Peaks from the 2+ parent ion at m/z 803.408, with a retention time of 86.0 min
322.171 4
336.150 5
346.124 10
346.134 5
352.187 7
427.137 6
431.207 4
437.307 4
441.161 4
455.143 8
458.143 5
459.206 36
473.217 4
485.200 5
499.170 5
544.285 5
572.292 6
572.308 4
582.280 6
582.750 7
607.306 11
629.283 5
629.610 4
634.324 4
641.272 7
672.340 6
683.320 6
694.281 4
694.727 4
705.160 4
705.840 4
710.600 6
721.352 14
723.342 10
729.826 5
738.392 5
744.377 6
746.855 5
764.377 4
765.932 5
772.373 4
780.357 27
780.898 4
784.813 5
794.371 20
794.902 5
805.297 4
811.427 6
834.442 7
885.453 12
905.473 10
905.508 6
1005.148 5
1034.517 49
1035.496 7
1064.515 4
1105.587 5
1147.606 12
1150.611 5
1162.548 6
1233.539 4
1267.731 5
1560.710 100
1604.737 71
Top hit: TEDILEAINMISEK
How sure: 99%
Competing matches: none
Modified residues: none; Calculated mass: 1604.7967 Da; Explained intensity: 29%; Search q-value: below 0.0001; Precursor neutral mass: 1604.801 Da; Residues whose order the peaks leave open: T1-D3, M10-K14
What each peak is: 346.124: b3; 459.206: b4; 572.292: b5; 607.306: y5; 683.320: b6-18; 721.352: y6; 744.377: y13-17^2+; 772.373: b7; 794.902: prec-17^2+; 834.442: y7; 885.453: b8; 905.473: y8; 1034.517: y9; 1147.606: y10

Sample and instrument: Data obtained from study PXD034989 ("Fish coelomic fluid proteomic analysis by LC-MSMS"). Digested with trypsin. MS instrument: timsTOF Pro.